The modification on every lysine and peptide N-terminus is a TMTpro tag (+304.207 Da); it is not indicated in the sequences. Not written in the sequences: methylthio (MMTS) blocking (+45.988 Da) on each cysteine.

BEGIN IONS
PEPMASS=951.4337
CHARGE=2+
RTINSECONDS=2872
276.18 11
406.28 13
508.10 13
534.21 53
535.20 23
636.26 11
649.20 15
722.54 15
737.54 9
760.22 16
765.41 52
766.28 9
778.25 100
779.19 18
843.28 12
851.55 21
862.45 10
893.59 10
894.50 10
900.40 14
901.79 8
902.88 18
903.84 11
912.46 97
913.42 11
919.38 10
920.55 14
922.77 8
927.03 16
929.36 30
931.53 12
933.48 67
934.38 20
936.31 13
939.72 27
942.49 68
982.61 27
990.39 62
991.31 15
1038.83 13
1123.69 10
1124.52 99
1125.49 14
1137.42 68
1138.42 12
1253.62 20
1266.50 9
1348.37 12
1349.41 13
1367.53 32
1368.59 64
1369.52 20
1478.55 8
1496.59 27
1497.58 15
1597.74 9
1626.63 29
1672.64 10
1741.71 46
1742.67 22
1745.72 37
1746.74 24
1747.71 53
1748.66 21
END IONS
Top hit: TETEFPDEDEETR
Confidence: 0.99
Mods: only the fixed ones; Formula: C73[13C]7H121N17[15N]2O34; Theoretical neutral mass: 1900.8499 Da; Precursor error: +1.6 ppm; Explained intensity: 56%; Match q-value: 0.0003; Measured neutral mass: 1900.853 Da
Marked peaks:
778.25	y6
1124.52	b7
912.46	b5
1137.42	y9
942.49	parent-H2O(2+)
1368.59	b9
990.39	y8
534.21	y4
765.41	b4
1367.53	y11
1626.63	b11
1496.59	y12
1369.52	b9 M+1
1253.62	b8
779.19	y6 M+1
649.20	y5
991.31	y8 M+1
1125.49	b7 M+1
406.28	b1
1138.42	y9 M+1
636.26	b3
276.18	y2
913.42	b5 M+1
1266.50	y10
766.28	b4 M+1
1478.55	y12-H2O

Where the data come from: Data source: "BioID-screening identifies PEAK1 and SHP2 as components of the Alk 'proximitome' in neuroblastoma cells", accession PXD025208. Organism(s): Homo sapiens. Recorded for this sample: strain: neuroblastoma cell line expressing inducible ALK-BirA*; material: cells; extract: streptavidin pull-down of biotinylated proteins. The proteins underwent trypsin digestion. The instrument was Orbitrap Fusion Lumos, and the fragmentation method was CID. Fragment masses are of low resolution, good to about 0.5 m/z.